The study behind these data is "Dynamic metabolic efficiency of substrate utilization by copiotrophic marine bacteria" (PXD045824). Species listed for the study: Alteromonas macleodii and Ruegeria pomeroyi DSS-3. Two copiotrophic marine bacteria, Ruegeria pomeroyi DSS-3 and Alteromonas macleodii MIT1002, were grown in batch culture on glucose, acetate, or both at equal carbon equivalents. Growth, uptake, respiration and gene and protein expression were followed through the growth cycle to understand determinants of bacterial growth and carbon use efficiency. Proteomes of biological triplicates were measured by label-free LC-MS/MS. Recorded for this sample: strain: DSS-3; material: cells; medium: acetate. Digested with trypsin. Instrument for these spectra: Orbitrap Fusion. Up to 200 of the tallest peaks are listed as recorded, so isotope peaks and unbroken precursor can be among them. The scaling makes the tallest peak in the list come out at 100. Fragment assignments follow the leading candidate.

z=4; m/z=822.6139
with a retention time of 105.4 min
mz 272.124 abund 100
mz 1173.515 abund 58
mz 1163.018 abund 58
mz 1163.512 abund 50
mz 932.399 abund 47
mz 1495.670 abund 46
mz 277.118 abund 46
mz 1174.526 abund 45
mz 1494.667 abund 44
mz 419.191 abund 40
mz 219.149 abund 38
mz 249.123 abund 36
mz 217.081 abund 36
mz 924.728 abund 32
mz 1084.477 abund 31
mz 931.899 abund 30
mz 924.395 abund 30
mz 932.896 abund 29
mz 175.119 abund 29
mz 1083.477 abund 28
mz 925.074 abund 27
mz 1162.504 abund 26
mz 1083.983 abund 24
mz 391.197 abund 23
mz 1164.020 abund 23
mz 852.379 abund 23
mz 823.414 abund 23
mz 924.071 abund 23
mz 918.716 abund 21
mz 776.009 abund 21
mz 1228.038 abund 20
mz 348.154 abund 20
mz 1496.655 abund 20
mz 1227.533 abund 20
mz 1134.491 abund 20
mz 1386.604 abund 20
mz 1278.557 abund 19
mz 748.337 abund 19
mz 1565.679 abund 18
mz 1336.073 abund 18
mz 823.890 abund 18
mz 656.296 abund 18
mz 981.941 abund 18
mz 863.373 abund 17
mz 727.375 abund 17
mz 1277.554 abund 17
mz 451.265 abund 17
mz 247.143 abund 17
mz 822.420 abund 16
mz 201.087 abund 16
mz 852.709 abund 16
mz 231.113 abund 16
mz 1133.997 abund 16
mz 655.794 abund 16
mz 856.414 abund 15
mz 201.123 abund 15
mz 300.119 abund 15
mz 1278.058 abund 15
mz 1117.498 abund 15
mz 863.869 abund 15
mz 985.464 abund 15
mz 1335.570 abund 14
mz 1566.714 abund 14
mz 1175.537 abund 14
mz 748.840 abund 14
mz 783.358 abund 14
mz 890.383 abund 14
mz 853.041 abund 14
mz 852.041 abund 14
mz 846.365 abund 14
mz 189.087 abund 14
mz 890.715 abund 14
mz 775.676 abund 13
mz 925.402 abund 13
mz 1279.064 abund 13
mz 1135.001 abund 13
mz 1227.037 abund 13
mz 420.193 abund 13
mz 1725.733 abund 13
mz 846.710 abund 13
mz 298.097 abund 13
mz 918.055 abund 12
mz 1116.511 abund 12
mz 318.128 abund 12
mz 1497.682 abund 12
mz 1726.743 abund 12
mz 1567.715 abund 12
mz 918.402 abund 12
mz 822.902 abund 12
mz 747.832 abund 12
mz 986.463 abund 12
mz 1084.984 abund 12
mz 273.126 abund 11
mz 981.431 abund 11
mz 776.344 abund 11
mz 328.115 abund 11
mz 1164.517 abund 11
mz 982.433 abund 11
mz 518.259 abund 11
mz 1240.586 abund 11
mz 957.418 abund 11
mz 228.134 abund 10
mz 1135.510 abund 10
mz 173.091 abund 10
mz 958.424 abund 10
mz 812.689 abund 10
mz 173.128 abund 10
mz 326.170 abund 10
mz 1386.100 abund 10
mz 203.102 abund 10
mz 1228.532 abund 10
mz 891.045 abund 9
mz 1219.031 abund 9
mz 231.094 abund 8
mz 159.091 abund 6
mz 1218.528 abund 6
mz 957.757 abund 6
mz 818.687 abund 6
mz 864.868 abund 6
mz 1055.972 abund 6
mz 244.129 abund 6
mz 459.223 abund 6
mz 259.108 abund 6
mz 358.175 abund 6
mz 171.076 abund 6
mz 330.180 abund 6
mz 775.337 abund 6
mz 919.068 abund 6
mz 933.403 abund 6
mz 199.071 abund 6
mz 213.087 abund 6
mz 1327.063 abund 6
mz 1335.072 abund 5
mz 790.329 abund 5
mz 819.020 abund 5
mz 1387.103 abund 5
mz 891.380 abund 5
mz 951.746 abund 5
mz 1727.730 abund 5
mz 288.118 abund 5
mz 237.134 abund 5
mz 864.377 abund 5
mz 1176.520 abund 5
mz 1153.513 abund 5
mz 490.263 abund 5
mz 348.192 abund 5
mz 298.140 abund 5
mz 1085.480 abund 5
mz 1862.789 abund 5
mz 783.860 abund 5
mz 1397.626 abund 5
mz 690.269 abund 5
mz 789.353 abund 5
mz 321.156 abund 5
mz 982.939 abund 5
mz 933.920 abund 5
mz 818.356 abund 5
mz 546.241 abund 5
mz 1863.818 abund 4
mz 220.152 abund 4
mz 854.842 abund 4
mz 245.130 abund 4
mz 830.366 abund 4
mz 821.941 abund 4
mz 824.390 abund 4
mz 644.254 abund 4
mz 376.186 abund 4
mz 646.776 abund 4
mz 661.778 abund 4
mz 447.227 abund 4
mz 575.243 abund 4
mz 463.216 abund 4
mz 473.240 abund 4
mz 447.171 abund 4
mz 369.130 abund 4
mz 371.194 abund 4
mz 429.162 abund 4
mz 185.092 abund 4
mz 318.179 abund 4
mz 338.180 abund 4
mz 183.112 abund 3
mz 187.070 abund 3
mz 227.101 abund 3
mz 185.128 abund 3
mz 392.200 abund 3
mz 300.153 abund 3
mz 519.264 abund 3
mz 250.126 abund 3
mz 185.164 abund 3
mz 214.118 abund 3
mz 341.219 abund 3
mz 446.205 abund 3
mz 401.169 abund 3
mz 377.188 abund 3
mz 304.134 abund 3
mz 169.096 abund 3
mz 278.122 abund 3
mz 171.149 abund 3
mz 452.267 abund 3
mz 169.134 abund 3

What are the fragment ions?
175.12: y(1)+ +R, 338.18: y(2)+ +Y, 451.27: y(3)+ +L, 727.38: y(5)+ +FE, 856.41: y(6)+ +E, 985.46: y(7)+ +E, 1116.51: y(8)+ +M, 1173.52: y(9)+ +G, 655.79: y(10)++ +H, 1397.63: y(11)+ +S, 1494.67: y(12)+ +P, 747.83: y(12)++, 783.36: y(13)++ +A, 1725.73: y(14)+ +C[Carbamidomethyl], 863.37: y(14)++, 1862.79: y(15)+ +H, 931.90: y(15)++, 981.43: y(16)++ +V, 1083.48: y(18)++ +GF, 1134.00: y(19)++ +T, 1162.50: y(20)++ +G, 775.34: y(20)+++, 1227.04: y(21)++ +E, 818.36: y(21)+++, 1277.55: y(22)++ +T, 852.04: y(22)+++, 1335.07: y(23)++ +D, 890.38: y(23)+++, 924.07: y(24)+++ +T, 272.12: b(3)+ +AAE, 419.19: b(4)+ +F, 518.26: b(5)+ +V, 321.16: y(2)-NH3+, 1153.51: y(20)-H2O++, 1218.53: y(21)-NH3++, 244.13: a(3)+, 391.20: a(4)+, 490.26: a(5)+, 169.10: internal AP, 173.09: internal AE-CO, 173.13: internal VT-CO, 183.11: internal VT-H2O, 185.09: internal PS, 187.07: internal EG, 189.09: internal TD-CO, 199.07: internal TD-H2O, 201.09: internal AE, 201.12: internal VT, 217.08: internal TD, 219.15: internal FV-CO, 237.13: internal VH, 247.14: internal FV, 249.12: internal EF-CO, 259.11: internal EF-H2O, 277.12: internal EF, 288.12: internal TEG, 298.10: internal HC[Carbamidomethyl], 300.12: internal TDT-H2O, 318.13: internal TDT, 330.18: internal FVT-H2O, 348.15: internal AEF, 348.19: internal FVT, 358.18: internal EFV-H2O, 369.13: internal HC[Carbamidomethyl]A, 376.19: internal EFV, 447.17: internal TDTE, 463.22: internal FVTD, 220.15: internal FV-CO M+1, 250.13: internal EF-CO M+1, 273.13: b(3)+ M+1, 278.12: internal EF M+1, 392.20: a(4)+ M+1, 420.19: b(4)+ M+1, 452.27: y(3)+ M+1, 519.26: b(5)+ M+1, 656.30: y(10)++ M+1, 748.34: y(12)++ M+1, 748.84: y(12)++ M+2, 775.68: y(20)+++ M+1, 776.01: y(20)+++ M+2, 776.34: y(20)+++ M+3, 783.86: y(13)++ M+1, 818.69: y(21)+++ M+1, 819.02: y(21)+++ M+2, 852.38: y(22)+++ M+1, 852.71: y(22)+++ M+2, 853.04: y(22)+++ M+3, 863.87: y(14)++ M+1, 864.38: y(14)++ M+2, 890.72: y(23)+++ M+1, 891.05: y(23)+++ M+2, 891.38: y(23)+++ M+3, 932.40: y(15)++ M+1, 932.90: y(15)++ M+2, 933.40: y(15)++ M+3, 981.94: y(16)++ M+1, 986.46: y(7)+ M+1, 1083.98: y(18)++ M+1, 1084.48: y(18)++ M+2, 1084.98: y(18)++ M+3, 1134.49: y(19)++ M+1, 1135.00: y(19)++ M+2, 1135.51: y(19)++ M+3, 1174.53: y(9)+ M+1, 1175.54: y(9)+ M+2, 1219.03: y(21)-NH3++ M+1, 1227.53: y(21)++ M+1, 1228.04: y(21)++ M+2, 1228.53: y(21)++ M+3, 1278.06: y(22)++ M+1, 1278.56: y(22)++ M+2, 1279.06: y(22)++ M+3, 1335.57: y(23)++ M+1, 1336.07: y(23)++ M+2, 1495.67: y(12)+ M+1, 1726.74: y(14)+ M+1

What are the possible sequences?
AAEFVTDTEGTGFVHC[Carbamidomethyl]APSHGMEEFELYR [99%]

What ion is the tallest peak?
The ion at m/z 272.124 is b(3)+, corresponding to the first 3 residues (AAE), charge 1+.

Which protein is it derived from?
Isoleucine--tRNA ligase (ileS, Q5LNR7, Ruegeria pomeroyi), residues 338 to 366.

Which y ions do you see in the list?
y1, y2, y3, y5, y6, y7, y8, y9, y10, y11, y12, y13, y14, y15, y16, y18, y19, y20, y21, y22, y23 and y24.